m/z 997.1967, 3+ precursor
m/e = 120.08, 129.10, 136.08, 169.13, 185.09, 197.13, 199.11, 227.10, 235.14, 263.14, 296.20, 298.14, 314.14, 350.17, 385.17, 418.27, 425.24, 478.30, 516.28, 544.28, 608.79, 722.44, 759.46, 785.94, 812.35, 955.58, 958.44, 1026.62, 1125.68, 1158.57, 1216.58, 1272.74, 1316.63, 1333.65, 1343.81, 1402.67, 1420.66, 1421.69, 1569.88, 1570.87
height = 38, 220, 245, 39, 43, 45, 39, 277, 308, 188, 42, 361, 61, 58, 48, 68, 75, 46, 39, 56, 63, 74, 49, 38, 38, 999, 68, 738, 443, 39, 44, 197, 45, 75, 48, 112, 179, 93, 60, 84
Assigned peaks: y4 = 418.27 | y7 = 759.46 | y9 = 955.58 | y9²⁺ = 478.30 | y10 = 1026.62 | y11 = 1125.68 | y12 = 1272.74 | y13 = 1343.81 | y15 = 1569.88 | b2 = 263.14 | b3 = 350.17 | b13 = 1333.65 | y1-H2O = 129.10 | b12-H2O = 1216.58 | b12-H2O²⁺ = 608.79 | b13-NH3 = 1316.63 | b14-H2O = 1402.67 | a2 = 235.14 | int(PV-CO) = 169.13 | int(PS) = 185.09 | int(PV) = 197.13 | int(PE-CO) = 199.11 | int(PE) = 227.10 | int(PVV) = 296.20 | int(PEA) = 298.14 | int(PSE) = 314.14 | int(SPEA) = 385.17 | int(PVVE) = 425.24 | int(PEAFV) = 544.28 | imm F = 120.08 | imm Y = 136.08
Rank 1: YVSLKPSEDAGSVSPEAFVAPVVELLASK (confidence 90%)
Elemental formula: C136H217N31O44
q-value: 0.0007
Species: Trypanosoma brucei

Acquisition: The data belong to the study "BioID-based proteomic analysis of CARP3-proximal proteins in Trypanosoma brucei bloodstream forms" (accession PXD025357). Taxon: Trypanosoma brucei. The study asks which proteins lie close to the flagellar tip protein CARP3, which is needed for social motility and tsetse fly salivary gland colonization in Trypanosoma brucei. Recorded for this sample: material: cells; time: bloodstream form. Proteins were cut into peptides with trypsin. Data acquired on Q Exactive. Where isotope peaks gave a fragment's charge, it was converted to its singly charged m/z.